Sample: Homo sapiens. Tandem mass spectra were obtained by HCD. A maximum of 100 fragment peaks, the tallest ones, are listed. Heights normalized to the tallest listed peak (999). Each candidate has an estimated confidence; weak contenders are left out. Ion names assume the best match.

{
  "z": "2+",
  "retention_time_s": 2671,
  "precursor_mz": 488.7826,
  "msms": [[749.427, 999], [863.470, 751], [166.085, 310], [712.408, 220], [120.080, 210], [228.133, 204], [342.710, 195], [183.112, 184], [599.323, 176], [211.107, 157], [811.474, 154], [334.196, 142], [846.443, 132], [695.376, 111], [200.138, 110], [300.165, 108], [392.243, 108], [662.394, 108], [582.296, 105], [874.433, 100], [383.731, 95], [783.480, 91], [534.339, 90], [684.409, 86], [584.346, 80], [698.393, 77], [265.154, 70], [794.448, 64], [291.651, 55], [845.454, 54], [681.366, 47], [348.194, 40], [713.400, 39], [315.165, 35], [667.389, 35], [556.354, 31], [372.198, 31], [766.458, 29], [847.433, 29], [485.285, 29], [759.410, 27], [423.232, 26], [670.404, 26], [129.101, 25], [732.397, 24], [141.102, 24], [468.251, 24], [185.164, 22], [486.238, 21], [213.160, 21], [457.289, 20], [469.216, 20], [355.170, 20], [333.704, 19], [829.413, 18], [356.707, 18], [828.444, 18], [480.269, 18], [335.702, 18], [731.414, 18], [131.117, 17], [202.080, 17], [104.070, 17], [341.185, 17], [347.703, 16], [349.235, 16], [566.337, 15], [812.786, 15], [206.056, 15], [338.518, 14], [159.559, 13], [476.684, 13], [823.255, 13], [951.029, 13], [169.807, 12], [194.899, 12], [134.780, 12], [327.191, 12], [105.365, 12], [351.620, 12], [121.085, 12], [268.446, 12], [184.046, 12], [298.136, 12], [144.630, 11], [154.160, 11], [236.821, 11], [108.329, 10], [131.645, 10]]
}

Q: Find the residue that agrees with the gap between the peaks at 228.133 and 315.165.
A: The match is serine (S): gap 87.032, residue mass 87.032.

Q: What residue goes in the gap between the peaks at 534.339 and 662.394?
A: The separation is 128.055, consistent with glutamine (Q) at residue mass 128.059.

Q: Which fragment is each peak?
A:
  120.080 immonium F
  121.085 immonium F 13C
  166.085 y1
  185.164 internal LV-CO
  200.138 a2
  202.080 internal NS
  211.107 b2-NH3
  213.160 internal LV
  228.133 b2
  265.154 y2
  291.651 b5-NH3 2+
  298.136 b3-NH3
  300.165 b5 2+
  315.165 b3
  347.703 b6-H2O 2+
  348.194 b6-NH3 2+
  356.707 b6 2+
  372.198 internal SQR
  423.232 y7-H2O 2+
  480.269 prec-NH3 2+
  486.238 internal NSQR
  534.339 y4
  582.296 b5-NH3
  599.323 b5
  662.394 y5
  684.409 a6
  695.376 b6-NH3
  712.408 b6
  731.414 y6-H2O
  732.397 y6-NH3
  749.427 y6
  783.480 a7
  794.448 b7-NH3
  811.474 b7
  845.454 y7-H2O
  846.443 y7-NH3
  863.470 y7

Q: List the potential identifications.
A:
* LNSQRLVF (very strong)